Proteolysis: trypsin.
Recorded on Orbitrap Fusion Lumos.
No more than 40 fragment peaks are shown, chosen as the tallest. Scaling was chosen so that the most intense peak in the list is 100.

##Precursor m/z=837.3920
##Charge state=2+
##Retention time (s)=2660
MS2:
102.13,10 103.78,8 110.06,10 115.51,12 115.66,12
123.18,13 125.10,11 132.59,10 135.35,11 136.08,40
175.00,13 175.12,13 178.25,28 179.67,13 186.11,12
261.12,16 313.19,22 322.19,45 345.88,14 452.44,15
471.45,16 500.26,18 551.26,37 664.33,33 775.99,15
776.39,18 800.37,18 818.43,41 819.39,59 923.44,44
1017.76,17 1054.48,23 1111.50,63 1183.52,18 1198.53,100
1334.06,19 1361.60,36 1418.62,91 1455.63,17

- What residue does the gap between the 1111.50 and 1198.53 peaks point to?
  With a residue mass of 87.03, serine (S) matches the gap of 87.03.

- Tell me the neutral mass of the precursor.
  In daltons, 1672.769, from (m/z − 1.00728) × 2.

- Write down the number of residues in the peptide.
  Residues: 15.

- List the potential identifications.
  AAIGYSGMMQLNDRF (almost certain)

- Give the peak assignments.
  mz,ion
136.08,Y immonium
313.19,b4
322.19,y2
551.26,y4
664.33,y5
923.44,y7
1054.48,y8
1111.50,y9
1198.53,y10
1361.60,y11
1418.62,y12